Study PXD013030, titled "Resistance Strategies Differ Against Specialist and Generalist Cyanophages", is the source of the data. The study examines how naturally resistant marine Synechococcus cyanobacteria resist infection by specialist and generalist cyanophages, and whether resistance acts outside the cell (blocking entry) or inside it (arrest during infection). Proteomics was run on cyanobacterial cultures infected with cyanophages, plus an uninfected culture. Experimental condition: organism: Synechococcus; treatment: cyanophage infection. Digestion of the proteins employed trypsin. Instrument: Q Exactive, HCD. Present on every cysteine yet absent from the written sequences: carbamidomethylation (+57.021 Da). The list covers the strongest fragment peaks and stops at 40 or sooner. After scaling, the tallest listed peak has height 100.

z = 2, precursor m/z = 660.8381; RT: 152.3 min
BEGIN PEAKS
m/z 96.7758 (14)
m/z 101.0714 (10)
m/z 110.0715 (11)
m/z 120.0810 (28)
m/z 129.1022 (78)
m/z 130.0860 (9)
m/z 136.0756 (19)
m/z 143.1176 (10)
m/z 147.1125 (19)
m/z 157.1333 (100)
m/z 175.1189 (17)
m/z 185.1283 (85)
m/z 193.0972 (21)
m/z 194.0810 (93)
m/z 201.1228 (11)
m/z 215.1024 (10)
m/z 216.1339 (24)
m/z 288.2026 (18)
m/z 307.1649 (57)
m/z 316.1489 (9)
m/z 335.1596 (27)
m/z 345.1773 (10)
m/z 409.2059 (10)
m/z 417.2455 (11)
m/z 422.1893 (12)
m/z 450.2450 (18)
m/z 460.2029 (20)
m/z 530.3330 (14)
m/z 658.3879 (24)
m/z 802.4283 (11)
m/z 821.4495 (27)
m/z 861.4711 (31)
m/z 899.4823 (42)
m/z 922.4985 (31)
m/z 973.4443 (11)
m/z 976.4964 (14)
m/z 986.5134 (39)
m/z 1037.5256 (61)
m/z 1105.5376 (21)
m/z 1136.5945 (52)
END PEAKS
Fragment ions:
| m/z | ion |
|---|---|
| 129.1022 | y(1)-18 |
| 861.4711 | y(7) |
| 120.0810 | imm. F |
| 216.1339 | b(2) |
| 1105.5376 | y(9) |
| 460.2029 | b(4) |
| 147.1125 | y(1) |
| 409.2059 | y(3) |
| 130.0860 | y(1)-17 |
Top hit: SKDEPLEIFDK (leaning); SKEDPLEIFDK (doubtful)
The peaks leave doubt about the order of one residue pair.
Further peaks fit a co-eluting peptide: AIVDTYQLEIR (2+), giving y(1) 175.1189, b(2) 185.1283, y(2) 288.2026, y(3) 417.2455, y(5) 658.3879, y(6) 821.4495, y(7) 922.4985, y(8) 1037.5256, y(9) 1136.5945